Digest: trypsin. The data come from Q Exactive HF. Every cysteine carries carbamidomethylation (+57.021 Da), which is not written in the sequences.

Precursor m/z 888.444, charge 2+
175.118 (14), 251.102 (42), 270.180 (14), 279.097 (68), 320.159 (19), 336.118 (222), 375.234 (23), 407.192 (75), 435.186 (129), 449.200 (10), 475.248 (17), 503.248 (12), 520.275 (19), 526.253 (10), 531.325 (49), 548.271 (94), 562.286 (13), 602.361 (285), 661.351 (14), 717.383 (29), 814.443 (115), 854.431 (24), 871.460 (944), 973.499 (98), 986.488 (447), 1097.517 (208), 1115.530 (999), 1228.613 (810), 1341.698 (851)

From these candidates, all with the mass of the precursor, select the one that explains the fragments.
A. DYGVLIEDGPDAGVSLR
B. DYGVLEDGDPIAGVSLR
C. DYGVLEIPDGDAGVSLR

A
Number of matched b and y ions: 16 for A, 10 for B and 12 for C.

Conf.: firm, 99%
Peak labels: 175.118 -> y1+; 251.102 -> a2+; 270.180 -> int GVL; 279.097 -> b2+; 320.159 -> int YGV; 336.118 -> b3+; 375.234 -> y3+; 407.192 -> a4+; 435.186 -> b4+; 520.275 -> a5+; 531.325 -> y5+; 548.271 -> b5+; 602.361 -> y6+; 661.351 -> b6+; 717.383 -> y7+; 814.443 -> y8+; 854.431 -> y9-NH3+; 871.460 -> y9+; 986.488 -> y10+; 1097.517 -> y11-H2O+; 1115.530 -> y11+; 1228.613 -> y12+; 1341.698 -> y13+